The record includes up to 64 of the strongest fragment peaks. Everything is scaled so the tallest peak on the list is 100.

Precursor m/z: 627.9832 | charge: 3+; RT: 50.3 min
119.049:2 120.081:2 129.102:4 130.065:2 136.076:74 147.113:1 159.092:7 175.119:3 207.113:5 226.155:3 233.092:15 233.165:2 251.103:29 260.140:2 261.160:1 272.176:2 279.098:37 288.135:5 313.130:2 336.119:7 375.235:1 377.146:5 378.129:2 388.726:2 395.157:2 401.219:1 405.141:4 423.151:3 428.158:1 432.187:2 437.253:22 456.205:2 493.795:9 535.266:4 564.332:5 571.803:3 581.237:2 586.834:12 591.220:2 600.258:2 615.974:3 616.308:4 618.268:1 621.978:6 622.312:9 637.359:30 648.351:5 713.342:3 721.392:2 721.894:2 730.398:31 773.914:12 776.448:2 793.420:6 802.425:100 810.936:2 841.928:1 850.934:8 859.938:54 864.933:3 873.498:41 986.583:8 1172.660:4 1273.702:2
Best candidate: YDGSWTWLPKLC[+57.0215]SLR
Confidence: 0.99
Other possibilities: -
Mods: carbamidomethylation on C12
Formula: C87H128N22O23S
Precursor mass error: +1.8 ppm
Backbone bonds with an ion: 13 of 14
Order not shown by the fragments: S13-L14
Peak assignments: Y immonium (136.076), W immonium (159.092), y1 (175.119), PK internal (226.155), a2 (251.103), WT-CO internal (260.140), b2 (279.098), WT internal (288.135), b3 (336.119), y3 (375.235), y6++ (388.726), a4 (395.157), TWL internal (401.219), b4-H2O (405.141), b4 (423.151), GSWT internal (432.187), y7++ (437.253), y8++ (493.795), y4 (535.266), y9++ (586.834), b5-H2O (591.220), p-H2O+++ (621.978), p-NH3+++ (622.312), y10++ (637.359), y5 (648.351), y11-H2O++ (721.392), y11-H2O++ iso1 (721.894), y11++ (730.398), y12++ (773.914), y6 (776.448), y13-H2O++ (793.420), y13++ (802.425), y14-H2O++ (850.934), y14++ (859.938), y7 (873.498), y8 (986.583), y9 (1172.660), y10 (1273.702)

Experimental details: The sample: run type: standard. The fragments were produced by HCD. The peptides are synthetic standards.